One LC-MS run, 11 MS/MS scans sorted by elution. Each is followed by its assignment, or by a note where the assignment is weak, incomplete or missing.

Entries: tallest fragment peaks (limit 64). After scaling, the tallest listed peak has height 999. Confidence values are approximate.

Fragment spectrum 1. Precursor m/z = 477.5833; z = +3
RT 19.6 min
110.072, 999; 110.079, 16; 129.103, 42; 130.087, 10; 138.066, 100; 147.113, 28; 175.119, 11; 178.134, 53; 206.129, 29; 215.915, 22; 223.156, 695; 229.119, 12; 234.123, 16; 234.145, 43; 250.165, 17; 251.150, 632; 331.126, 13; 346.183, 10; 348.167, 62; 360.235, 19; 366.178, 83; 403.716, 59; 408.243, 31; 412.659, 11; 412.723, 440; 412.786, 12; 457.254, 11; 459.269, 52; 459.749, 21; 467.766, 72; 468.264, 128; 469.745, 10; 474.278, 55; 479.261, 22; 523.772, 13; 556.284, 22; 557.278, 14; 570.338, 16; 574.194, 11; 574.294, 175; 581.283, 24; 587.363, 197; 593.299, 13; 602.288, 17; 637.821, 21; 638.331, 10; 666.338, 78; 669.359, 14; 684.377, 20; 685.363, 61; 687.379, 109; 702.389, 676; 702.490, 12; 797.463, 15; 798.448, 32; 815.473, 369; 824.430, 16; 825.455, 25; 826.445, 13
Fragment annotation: 147.113 is y1 +K, 702.389 is y5, 523.772 is y8++ +NTE, 581.283 is y9++ +D, 637.821 is y10++ +I, 666.338 is y11++ +G, 130.087 is y1-NH3, 684.377 is y5-H2O, 685.363 is y5-NH3, 129.103 is a2
First choice: VGIDNTEENRRK (prob. 0.85)
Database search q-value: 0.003; Residues whose order the peaks leave open: N5-E7, E8-R11
Probably mixed in: HLDLNGRK, 2+, precursor 476.77. Ions: 251.150 is b2, 360.235 is y3, 366.178 is b3, 474.278 is y4, 479.261 is b4, 587.363 is y5, 815.473 is y7

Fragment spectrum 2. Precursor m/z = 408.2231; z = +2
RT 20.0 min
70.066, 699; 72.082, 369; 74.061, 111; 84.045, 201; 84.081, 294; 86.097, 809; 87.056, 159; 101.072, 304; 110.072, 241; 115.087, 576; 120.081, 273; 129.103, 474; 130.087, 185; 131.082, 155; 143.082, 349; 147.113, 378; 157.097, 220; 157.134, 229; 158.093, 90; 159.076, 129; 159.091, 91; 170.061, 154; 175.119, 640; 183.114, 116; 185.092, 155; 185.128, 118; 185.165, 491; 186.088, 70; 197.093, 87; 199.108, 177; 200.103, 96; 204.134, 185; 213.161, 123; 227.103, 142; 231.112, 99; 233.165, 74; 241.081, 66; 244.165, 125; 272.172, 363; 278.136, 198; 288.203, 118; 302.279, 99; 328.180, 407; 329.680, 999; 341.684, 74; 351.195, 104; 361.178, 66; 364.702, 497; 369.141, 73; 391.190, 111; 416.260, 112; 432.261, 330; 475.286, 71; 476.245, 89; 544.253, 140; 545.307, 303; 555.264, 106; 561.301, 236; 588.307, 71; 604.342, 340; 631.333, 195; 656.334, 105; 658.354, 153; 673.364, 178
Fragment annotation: no ion series assigned
First choice: none found

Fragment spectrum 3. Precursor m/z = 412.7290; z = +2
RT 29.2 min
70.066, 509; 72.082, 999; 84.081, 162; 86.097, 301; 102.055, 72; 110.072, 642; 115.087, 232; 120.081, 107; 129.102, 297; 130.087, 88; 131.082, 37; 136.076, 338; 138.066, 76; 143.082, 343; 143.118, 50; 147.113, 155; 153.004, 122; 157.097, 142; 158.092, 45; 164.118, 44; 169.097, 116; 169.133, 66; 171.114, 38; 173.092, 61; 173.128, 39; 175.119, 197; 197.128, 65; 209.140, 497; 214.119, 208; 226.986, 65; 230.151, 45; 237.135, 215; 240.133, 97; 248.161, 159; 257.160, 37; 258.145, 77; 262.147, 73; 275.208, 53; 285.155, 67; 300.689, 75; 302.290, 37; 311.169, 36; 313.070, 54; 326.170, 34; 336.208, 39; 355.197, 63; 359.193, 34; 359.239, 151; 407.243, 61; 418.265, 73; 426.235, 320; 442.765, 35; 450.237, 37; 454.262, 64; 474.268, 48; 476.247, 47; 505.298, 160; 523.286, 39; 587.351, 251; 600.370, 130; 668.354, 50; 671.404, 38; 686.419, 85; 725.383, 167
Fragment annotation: 147.113 is y1 +K, 248.161 is y2 +T, 418.265 is y4 +GI, 505.298 is y5 +S, 725.383 is y7 +GY, 157.097 is b2 +VG, 130.087 is y1-NH3, 230.151 is y2-H2O, 326.170 is y6-NH3++, 129.102 is a2, 359.193 is int SGIT, 72.082 is imm. V, 84.081 is imm. K-NH3, 86.097 is imm. L/I, 136.076 is imm. Y
First choice: VGYSGITK (prob. 0.95)
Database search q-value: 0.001; Residues whose order the peaks leave open: G5-I6
Probably mixed in: KEPAPVAAAAAAPVEKK, 4+, precursor 412.74. Ions: 258.145 is b2, 275.208 is y2, 355.197 is b3, 426.235 is b4, 523.286 is b5, 600.370 is y5, 671.404 is y6

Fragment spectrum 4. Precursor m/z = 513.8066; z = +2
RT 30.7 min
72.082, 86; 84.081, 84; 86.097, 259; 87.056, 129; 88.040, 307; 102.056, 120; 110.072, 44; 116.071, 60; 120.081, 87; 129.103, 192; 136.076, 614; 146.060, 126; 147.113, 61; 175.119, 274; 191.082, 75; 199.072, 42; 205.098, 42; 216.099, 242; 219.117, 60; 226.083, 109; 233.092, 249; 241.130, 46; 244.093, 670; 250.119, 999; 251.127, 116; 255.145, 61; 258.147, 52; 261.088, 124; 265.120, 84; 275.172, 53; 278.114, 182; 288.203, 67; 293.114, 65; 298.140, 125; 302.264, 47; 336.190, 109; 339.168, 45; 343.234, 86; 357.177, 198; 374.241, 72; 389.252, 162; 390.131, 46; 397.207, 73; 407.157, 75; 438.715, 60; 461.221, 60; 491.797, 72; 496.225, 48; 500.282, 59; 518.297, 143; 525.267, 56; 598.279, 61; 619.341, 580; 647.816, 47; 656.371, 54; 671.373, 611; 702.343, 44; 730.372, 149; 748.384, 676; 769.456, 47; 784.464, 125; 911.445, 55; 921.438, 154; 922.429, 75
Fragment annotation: 175.119 is y1 +R, 769.456 is y7, 500.282 is b4, 656.371 is b6 +GV, 255.145 is y2-NH3, 241.130 is b2-NH3, 72.082 is imm. V, 86.097 is imm. L/I, 102.056 is imm. E
First choice: TRLEGVVPR (prob. 0.75)
Probably mixed in: NYETETLR, 2+, precursor 513.25. Ions: 278.114 is b2, 288.203 is y2, 389.252 is y3, 407.157 is b3, 619.341 is y5, 748.384 is y6, 911.445 is y7

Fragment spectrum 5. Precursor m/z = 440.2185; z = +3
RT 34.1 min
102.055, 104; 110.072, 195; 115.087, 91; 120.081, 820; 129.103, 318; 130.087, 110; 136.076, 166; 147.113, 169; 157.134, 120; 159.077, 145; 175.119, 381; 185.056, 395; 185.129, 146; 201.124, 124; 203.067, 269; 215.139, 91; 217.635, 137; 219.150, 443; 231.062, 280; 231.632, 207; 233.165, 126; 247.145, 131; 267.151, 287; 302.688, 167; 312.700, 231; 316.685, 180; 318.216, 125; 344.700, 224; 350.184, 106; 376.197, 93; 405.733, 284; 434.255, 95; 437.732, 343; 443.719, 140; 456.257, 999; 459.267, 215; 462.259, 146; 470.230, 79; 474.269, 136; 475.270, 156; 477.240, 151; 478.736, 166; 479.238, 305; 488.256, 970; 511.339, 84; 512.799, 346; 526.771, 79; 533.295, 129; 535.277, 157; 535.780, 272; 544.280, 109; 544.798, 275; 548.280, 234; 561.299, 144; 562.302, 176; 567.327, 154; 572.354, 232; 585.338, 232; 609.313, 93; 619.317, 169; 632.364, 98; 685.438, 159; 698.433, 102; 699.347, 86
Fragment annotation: 175.119 is y1 +R, 344.700 is y5++, 437.732 is y7++ +GE, 488.256 is y8++ +T, 544.798 is y9++ +I, 231.062 is b2 +DD, 312.700 is y5-CH4SO++, 405.733 is y7-CH4SO++, 456.257 is y8-CH4SO++, 512.799 is y9-CH4SO++, 203.067 is a2, 102.055 is imm. E
First choice: DDITGEPLM[Oxidation]RR (prob. 0.70)
Probably mixed in: ARPHAVIINIGR, 3+, precursor 439.60. Ions: 459.267 is y4, 462.259 is b4, 533.295 is b5, 572.354 is y5, 632.364 is b6, 685.438 is y6

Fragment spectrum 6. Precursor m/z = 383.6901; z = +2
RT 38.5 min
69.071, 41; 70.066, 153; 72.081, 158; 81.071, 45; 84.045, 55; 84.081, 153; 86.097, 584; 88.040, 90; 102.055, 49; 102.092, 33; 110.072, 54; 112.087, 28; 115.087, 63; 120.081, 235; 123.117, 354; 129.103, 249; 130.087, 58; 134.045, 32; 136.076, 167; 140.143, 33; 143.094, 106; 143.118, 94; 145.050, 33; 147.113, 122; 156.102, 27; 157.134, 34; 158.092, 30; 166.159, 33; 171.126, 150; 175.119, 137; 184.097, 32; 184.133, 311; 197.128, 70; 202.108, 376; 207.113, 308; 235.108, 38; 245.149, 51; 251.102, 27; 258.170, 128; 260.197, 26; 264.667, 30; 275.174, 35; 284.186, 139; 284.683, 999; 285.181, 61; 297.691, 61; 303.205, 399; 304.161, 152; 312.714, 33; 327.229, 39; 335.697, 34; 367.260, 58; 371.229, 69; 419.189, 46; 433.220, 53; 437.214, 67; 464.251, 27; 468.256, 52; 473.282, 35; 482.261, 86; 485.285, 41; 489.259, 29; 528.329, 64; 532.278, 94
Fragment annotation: no ion series assigned
First choice: unidentified

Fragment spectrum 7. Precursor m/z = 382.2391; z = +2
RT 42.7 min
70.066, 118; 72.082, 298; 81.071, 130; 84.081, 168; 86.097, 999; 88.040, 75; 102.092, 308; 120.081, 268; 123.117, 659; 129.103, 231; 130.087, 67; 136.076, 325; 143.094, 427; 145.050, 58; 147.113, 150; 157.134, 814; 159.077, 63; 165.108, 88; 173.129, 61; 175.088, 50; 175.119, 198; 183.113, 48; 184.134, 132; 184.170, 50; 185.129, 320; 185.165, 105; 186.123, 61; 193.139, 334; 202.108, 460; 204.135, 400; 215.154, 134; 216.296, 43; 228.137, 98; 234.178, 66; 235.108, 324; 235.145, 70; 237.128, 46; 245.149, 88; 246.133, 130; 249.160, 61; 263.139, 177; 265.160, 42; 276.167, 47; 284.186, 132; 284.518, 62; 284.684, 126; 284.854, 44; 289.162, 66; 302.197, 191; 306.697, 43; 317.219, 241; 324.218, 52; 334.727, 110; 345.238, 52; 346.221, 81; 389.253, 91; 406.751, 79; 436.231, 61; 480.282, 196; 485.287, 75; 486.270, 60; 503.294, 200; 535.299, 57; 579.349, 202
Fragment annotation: 147.113 is y1 +K, 204.135 is y2 +G, 317.219 is y3 +I, 480.282 is y4 +Y, 579.349 is y5 +V, 185.129 is b2 +AL, 129.103 is y1-H2O, 130.087 is y1-NH3, 186.123 is y2-H2O, 157.134 is a2, 72.082 is imm. V, 84.081 is imm. K-NH3, 86.097 is imm. L/I, 136.076 is imm. Y
First choice: ALVYIGK (prob. 0.90)
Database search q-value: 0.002; Residues whose order the peaks leave open: A1-L2

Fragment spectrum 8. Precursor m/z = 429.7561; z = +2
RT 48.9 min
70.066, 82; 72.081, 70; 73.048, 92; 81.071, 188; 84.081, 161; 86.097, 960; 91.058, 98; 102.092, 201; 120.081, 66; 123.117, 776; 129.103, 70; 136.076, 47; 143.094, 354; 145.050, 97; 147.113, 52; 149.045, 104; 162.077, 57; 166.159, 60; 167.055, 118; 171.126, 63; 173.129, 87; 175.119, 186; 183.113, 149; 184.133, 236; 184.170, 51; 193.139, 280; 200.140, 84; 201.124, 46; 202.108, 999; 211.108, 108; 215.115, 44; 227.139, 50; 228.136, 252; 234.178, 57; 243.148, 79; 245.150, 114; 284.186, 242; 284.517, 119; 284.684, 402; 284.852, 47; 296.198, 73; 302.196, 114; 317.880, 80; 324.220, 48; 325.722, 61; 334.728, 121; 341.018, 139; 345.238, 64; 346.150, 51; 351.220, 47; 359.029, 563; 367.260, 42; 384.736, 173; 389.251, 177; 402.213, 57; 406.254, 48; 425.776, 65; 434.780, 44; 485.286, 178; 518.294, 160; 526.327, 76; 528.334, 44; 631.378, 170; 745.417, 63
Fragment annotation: 175.119 is y1 +R, 389.251 is y3 +TL, 518.294 is y4 +E, 631.378 is y5 +L, 745.417 is y6 +N, 228.136 is b2 +LN, 211.108 is b2-NH3, 200.140 is a2, 86.097 is imm. L/I
First choice: LNLETLR (prob. 0.85)
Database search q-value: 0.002; Residues whose order the peaks leave open: T5-L6

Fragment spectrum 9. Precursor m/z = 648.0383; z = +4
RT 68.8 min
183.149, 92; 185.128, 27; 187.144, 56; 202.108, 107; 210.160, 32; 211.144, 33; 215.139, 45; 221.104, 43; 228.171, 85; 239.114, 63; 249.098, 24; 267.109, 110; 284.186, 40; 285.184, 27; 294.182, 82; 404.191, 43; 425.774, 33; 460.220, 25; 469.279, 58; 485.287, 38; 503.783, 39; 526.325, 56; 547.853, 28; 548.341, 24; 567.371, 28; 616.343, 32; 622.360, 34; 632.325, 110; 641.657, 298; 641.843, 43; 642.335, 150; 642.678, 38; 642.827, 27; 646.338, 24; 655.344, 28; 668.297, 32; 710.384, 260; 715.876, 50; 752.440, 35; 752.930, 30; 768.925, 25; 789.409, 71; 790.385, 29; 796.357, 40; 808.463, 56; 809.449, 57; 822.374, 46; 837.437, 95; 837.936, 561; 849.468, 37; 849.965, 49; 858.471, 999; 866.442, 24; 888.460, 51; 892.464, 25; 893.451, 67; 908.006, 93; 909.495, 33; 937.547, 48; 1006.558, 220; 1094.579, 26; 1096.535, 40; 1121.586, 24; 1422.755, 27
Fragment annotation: no ion series assigned
First choice: none found

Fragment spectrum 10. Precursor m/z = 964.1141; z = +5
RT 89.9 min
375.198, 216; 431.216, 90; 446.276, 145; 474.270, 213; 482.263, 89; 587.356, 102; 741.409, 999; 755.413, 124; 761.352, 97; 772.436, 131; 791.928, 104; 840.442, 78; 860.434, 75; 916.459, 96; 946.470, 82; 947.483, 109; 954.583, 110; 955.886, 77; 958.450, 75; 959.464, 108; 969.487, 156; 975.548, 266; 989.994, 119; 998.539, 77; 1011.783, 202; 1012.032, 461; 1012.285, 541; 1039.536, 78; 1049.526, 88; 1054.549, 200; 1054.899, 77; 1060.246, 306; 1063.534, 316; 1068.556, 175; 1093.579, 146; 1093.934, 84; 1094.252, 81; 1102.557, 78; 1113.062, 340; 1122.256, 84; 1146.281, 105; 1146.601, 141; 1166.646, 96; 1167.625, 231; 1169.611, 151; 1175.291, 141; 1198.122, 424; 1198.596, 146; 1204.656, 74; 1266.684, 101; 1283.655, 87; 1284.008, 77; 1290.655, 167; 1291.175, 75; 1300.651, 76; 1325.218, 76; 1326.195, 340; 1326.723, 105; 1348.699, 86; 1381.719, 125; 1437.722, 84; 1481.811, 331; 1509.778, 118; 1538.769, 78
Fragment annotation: no ion series assigned
First choice: unidentified

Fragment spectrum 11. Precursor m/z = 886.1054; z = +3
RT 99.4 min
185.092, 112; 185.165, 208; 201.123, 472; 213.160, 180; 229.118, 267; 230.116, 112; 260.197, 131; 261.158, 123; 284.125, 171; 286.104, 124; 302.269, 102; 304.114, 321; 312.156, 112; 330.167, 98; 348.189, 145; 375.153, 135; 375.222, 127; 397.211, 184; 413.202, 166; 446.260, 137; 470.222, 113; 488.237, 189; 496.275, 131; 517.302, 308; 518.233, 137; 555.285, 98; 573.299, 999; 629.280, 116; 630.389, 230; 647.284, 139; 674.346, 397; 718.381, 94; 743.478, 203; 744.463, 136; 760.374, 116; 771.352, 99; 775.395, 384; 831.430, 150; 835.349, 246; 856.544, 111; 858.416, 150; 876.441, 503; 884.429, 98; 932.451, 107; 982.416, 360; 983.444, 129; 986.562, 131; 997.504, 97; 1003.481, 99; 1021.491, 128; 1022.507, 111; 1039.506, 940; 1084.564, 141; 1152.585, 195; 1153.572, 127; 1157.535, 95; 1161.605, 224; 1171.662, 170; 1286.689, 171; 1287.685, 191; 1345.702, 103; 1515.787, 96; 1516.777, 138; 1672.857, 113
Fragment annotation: 261.158 is y3 +GGK, 348.189 is y4 +S, 573.299 is y7 +PGA, 674.346 is y8 +T, 775.395 is y9 +T, 876.441 is y10 +T, 1039.506 is y11 +Y, 1152.585 is y12 +I, 229.118 is b2 +DI, 330.167 is b3 +T, 647.284 is b6 +TSE, 760.374 is b7 +L, 932.451 is b9 +AT, 230.116 is y6-NH3++, 555.285 is y7-H2O, 1021.491 is y11-H2O, 312.156 is b3-H2O, 413.202 is b4-H2O, 629.280 is b6-H2O, 201.123 is a2
First choice: DITTSELATGTWDLIYTTTPGASGGK (prob. 0.99)
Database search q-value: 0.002; Residues whose order the peaks leave open: D1-I2, T4-E6, A8-T9, G10-L14, P20-A22, G24-K26

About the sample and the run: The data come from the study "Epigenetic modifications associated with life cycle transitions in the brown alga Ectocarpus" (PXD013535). Taxonomy: Ectocarpus siliculosus. The sample: strain: Ec32; material: histones from isolated nuclei; extract: acid-extracted histones, SDS-PAGE gel band, protease digest. Digestion of the proteins employed trypsin. The mass spectrometer used was Q Exactive HF-X, with HCD as the fragmentation method.